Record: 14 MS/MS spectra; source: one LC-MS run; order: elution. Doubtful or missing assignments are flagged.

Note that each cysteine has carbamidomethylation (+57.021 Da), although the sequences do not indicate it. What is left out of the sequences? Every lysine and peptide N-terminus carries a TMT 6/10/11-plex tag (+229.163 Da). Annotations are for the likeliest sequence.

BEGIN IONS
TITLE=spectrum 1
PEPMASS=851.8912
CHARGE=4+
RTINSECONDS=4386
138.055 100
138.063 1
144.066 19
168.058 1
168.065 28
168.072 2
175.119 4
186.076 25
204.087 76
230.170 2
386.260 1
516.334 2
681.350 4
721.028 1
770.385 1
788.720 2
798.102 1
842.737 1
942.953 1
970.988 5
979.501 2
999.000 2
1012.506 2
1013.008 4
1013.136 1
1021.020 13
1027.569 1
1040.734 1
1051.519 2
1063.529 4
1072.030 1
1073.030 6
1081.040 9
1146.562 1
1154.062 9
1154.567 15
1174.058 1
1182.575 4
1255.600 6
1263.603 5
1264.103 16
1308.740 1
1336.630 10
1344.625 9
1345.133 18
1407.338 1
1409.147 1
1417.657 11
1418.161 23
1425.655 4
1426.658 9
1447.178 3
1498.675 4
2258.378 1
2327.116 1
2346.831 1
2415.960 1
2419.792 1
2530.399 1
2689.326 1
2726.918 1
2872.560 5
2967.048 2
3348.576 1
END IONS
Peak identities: none made
Ranking: none found
Precursor neutral mass: 3403.536 Da

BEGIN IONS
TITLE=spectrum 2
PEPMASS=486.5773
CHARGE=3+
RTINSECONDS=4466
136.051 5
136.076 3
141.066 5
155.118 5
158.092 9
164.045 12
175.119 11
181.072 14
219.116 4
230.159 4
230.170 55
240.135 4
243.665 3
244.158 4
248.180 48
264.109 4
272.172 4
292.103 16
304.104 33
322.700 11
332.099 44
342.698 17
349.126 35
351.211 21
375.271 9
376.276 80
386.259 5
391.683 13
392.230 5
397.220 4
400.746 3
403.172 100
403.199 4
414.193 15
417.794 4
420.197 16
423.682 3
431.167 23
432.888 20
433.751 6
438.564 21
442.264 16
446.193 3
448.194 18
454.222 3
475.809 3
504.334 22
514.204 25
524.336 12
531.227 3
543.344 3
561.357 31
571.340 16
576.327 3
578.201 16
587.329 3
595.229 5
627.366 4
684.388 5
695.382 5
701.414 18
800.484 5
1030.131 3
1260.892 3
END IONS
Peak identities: none made
Ranking: no reliable match
Precursor neutral mass: 1456.710 Da

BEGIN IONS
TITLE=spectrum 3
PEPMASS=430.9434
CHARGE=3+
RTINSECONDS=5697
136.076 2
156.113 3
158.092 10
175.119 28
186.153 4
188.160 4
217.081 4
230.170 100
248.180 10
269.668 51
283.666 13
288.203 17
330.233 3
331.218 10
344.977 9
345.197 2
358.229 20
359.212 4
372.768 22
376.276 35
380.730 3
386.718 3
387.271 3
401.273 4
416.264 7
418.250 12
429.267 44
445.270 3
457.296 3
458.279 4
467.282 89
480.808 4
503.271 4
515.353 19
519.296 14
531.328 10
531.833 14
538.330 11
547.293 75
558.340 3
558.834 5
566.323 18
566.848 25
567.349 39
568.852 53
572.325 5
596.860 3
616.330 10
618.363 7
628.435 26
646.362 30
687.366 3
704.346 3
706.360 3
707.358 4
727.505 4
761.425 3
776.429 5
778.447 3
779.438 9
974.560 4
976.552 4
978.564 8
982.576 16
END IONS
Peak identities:
m/z 230.17: tag ion
m/z 331.22: b1
m/z 372.77: y4^2
m/z 376.28: y1
m/z 418.25: b2
m/z 458.28: b6^2
m/z 480.81: y6^2
m/z 515.35: y2-17
m/z 519.30: a3
m/z 547.29: b3
m/z 618.36: a4
m/z 628.44: y3-17
m/z 646.36: b4
m/z 727.51: y4-17
Ranking:
1) TSEVLRK	60%
Precursor neutral mass: 1289.808 Da

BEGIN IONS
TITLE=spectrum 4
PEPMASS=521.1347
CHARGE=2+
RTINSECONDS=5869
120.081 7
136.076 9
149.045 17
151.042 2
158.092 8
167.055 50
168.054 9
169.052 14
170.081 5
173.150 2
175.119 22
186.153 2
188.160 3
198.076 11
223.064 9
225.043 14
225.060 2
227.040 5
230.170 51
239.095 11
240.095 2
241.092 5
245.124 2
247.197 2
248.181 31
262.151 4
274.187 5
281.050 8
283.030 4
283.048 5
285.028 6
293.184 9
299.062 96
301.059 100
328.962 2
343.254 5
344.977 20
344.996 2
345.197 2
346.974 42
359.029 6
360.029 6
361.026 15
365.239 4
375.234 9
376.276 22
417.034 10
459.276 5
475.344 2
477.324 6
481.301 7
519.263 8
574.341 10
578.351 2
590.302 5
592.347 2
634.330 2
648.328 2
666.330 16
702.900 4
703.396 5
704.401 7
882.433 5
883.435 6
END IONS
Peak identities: none made
Ranking: no reliable match
Precursor neutral mass: 1040.255 Da

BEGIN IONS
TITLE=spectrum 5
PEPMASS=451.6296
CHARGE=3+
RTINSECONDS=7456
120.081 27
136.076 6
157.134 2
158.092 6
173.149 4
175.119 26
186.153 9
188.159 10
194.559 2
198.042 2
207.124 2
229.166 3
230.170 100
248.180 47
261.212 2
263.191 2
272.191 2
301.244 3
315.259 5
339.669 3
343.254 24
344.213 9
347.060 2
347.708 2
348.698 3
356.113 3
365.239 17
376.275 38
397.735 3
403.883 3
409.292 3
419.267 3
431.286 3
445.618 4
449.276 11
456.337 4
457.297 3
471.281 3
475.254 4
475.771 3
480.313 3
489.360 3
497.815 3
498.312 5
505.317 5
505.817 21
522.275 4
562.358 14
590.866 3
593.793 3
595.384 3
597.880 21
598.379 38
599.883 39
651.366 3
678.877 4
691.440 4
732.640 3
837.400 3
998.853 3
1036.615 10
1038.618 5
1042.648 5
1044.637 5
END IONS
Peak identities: none made
Ranking: not identified
Precursor neutral mass: 1351.867 Da

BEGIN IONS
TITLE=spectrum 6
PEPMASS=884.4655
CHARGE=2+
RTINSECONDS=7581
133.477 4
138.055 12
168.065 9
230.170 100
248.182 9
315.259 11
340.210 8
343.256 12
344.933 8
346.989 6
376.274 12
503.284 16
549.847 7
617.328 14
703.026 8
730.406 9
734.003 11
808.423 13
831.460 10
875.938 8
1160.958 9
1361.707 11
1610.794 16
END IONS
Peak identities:
m/z 230.17: tag ion
m/z 315.26: a1
m/z 343.26: b1
m/z 376.27: y1
m/z 503.28: b2
m/z 617.33: b3
m/z 730.41: b4
m/z 808.42: y5
m/z 831.46: b5
m/z 875.94: precursor-17^2
Ranking:
1) ICNLTEEESSK	95%
Precursor error: +2.2 ppm
Matched intensity: 64%
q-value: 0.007
Precursor neutral mass: 1766.916 Da
Residues whose order the peaks leave open: E7-S10

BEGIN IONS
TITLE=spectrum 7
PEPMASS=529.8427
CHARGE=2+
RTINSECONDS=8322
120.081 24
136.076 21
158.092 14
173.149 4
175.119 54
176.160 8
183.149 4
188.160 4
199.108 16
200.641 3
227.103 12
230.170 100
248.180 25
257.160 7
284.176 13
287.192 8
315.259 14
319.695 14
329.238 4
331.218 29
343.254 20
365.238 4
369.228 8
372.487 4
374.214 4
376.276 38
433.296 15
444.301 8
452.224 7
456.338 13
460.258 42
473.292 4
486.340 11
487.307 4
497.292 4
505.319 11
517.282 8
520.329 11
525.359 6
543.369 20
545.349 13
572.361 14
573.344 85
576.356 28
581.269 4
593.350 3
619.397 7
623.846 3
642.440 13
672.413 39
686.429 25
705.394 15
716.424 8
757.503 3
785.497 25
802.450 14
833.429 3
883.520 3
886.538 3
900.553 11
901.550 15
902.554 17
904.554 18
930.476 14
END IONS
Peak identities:
m/z 158.09: y1-17
m/z 175.12: y1
m/z 230.17: tag ion
m/z 257.16: y2-17
m/z 315.26: a1
m/z 343.25: b1
m/z 444.30: b2
m/z 486.34: y4
m/z 545.35: a3
m/z 573.34: b3
m/z 672.41: b4
m/z 716.42: y6
m/z 757.50: a5
m/z 785.50: b5
Ranking:
1) ITEVLVR	75%
Precursor neutral mass: 1057.671 Da
Likely also present: TEIIVPEAEK, charge 3, m/z 529.65; its peaks: y1 376.28, b2 460.26, y2 505.32, y3 576.36, b4 686.43, y4 705.39, y5 802.45

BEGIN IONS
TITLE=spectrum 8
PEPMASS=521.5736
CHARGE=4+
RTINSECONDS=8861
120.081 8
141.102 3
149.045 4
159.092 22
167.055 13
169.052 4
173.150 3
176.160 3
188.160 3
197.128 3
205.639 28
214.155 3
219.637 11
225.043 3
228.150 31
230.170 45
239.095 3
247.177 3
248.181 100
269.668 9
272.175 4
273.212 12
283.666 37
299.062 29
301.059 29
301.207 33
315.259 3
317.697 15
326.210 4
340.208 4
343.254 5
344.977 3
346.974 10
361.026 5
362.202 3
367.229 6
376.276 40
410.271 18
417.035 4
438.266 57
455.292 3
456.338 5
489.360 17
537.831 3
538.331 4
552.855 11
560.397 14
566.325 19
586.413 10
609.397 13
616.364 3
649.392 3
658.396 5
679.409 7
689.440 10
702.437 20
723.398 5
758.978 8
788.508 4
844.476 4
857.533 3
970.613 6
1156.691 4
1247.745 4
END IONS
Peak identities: none made
Ranking: not identified
Precursor neutral mass: 2082.265 Da

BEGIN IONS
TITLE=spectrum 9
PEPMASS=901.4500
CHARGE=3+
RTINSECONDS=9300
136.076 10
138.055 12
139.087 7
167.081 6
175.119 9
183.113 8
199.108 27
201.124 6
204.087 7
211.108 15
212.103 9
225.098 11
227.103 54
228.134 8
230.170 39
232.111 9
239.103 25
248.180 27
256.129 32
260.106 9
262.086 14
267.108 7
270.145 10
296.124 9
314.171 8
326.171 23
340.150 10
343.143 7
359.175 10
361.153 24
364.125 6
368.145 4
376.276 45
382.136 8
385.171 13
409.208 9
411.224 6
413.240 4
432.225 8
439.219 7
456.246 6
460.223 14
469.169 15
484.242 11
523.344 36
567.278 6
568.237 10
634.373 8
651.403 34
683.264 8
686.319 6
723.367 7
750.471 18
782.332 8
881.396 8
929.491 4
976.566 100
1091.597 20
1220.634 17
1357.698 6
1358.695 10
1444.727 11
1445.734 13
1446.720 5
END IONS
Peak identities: none made
Ranking: not identified
Precursor neutral mass: 2701.328 Da

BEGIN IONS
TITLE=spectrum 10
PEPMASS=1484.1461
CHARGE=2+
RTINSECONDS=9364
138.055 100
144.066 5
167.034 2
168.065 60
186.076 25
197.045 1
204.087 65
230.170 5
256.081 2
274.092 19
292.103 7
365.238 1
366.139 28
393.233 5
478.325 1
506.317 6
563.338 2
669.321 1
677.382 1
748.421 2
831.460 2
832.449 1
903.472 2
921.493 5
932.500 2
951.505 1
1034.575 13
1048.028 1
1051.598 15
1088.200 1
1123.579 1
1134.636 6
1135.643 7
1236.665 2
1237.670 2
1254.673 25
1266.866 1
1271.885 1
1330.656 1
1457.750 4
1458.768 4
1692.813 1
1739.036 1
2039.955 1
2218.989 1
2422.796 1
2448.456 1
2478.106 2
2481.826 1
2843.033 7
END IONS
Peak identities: none made
Ranking: none found
Precursor neutral mass: 2966.278 Da

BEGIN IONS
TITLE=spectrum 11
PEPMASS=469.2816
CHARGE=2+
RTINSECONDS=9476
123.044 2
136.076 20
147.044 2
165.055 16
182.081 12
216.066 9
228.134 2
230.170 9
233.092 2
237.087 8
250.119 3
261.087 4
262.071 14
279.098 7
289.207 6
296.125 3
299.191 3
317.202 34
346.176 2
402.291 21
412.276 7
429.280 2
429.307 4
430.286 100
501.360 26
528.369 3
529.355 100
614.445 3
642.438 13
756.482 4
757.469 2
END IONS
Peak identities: none made
Ranking: unassigned
Precursor neutral mass: 936.549 Da

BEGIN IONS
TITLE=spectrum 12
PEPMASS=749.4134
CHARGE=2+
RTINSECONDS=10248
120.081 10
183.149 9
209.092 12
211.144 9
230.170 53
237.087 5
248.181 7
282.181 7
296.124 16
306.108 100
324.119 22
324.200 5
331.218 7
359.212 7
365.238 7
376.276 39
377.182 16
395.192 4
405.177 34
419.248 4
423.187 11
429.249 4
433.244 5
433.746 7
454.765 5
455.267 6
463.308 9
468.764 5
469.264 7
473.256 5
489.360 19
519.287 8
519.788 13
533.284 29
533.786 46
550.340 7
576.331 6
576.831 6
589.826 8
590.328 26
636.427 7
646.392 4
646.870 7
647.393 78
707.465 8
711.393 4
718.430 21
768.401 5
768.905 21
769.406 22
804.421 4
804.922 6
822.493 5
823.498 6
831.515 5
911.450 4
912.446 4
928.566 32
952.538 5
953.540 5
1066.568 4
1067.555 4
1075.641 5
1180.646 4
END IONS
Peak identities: none made
Ranking: none found
Precursor neutral mass: 1496.812 Da

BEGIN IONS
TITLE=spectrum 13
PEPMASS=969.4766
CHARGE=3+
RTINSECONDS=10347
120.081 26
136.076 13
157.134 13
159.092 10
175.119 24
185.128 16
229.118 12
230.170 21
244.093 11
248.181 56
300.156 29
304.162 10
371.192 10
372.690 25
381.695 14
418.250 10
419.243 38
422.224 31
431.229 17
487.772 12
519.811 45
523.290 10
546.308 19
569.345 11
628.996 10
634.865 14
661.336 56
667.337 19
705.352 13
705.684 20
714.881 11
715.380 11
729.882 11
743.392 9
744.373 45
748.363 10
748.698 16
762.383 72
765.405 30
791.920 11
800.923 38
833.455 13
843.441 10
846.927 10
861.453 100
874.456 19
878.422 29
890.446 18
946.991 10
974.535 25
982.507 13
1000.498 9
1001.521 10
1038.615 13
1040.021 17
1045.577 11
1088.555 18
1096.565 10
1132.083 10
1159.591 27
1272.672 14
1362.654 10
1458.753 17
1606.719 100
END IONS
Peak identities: none made
Ranking: unassigned
Precursor neutral mass: 2905.408 Da

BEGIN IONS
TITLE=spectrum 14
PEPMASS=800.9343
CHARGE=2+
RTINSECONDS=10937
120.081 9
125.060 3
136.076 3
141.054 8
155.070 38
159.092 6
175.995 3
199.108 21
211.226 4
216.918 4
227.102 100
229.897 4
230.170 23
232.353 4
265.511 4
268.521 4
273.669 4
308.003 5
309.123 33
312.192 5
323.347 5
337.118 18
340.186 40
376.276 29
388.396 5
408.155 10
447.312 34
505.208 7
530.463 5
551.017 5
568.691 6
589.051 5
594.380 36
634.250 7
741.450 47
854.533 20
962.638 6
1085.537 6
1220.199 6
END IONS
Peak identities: none made
Ranking: no peptide assigned
Precursor neutral mass: 1599.854 Da

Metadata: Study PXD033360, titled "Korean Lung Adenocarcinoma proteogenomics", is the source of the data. The sample under study is from Homo sapiens. Digestion was done with trypsin. Acquired on Q Exactive with HCD.